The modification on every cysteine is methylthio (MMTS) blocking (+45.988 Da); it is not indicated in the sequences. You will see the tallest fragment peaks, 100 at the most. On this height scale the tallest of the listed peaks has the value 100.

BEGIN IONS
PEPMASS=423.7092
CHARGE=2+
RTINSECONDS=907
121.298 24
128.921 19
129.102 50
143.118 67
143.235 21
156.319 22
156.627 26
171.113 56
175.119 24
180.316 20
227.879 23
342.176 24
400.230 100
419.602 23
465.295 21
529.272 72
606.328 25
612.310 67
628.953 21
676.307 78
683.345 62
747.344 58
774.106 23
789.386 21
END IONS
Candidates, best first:
  VAM(ox)EPQR	0.99
Chemical formula: C34H59N11O12S
Monoisotopic mass: 845.4065 Da
Precursor mass error: -3.2 ppm
Matched intensity: 62%
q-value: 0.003
Source protein: AAA+ ATPase domain-containing protein (AXG93_146s1020, A0A176W7G6)
Position in protein: 425-431
Neutral mass: 845.404 Da
Stretches of unproven order: P5-Q6
What each peak is: 143.12 [a2], 171.11 [b2], 175.12 [y1], 400.23 [y3], 529.27 [y4], 612.31 [y5-CH4SO], 676.31 [y5], 683.35 [y6-CH4SO], 747.34 [y6]

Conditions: The sample was taken from Marchantia polymorpha. The protease used was trypsin. Data were collected with HCD fragmentation on Orbitrap Exploris 480.